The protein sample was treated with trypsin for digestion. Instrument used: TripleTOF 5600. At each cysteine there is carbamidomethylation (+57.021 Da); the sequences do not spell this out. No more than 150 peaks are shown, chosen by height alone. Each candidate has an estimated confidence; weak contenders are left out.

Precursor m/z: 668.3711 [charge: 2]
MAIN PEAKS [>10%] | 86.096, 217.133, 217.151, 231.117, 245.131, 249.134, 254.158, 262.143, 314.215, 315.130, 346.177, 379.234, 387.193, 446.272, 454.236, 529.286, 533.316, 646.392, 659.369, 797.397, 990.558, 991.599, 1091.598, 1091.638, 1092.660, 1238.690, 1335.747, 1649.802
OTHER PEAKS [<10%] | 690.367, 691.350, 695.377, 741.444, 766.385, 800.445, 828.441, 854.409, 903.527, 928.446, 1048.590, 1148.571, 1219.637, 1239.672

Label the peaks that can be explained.
y2 +DK (262.143), y4 +AL (446.272), y5 +S (533.316), y6 +L (646.392), y9 +GSI (903.527), y10 +S (990.558), y11 +T (1091.598), y12 +F (1238.690), b2 +PF (245.131), b3 +T (346.177), b7 (690.367), y7-H2O (741.444), a2 (217.133), parent-H2O(2+) (659.369), parent (1335.747), internal SIL (314.215), internal SALD (387.193), Imm-L/I (86.096)

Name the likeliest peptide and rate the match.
{"PFTSGSILSALDK": "99%"}